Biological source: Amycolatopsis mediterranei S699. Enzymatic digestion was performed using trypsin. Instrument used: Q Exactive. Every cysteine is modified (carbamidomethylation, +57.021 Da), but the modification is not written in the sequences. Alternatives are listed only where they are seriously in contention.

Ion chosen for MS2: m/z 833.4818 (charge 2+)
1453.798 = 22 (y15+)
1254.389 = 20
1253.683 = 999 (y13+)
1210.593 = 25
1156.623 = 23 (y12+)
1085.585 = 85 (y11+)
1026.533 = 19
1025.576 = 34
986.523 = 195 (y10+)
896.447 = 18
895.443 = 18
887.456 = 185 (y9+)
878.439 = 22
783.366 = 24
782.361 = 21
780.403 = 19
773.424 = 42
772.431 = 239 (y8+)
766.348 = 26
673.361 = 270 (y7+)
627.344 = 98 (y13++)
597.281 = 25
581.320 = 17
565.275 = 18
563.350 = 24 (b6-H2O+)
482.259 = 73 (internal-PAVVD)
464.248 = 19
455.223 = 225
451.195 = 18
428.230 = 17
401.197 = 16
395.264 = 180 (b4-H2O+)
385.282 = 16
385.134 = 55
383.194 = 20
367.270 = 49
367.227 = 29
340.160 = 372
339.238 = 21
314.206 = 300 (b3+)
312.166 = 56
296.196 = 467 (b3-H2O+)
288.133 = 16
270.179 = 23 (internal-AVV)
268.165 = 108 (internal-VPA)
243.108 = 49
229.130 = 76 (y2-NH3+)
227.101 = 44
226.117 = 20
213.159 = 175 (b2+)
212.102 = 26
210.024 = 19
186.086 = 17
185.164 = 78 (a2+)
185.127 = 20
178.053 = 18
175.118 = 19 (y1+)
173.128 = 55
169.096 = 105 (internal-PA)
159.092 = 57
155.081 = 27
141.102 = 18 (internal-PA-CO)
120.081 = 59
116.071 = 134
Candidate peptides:
#1 VLTVPAVVDVPTTGAAR, 99%
Calculated monoisotopic mass: 1664.9461 Da | Bond coverage: 10 of 16 | From protein: Secreted protein (RAM_02080, A0A9R0U5V6) | Location: 449-465 | Protein's organism: Amycolatopsis mediterranei | Observed mass: 1664.949 Da | Residues the ladder does not order: V1-L2, P11-A16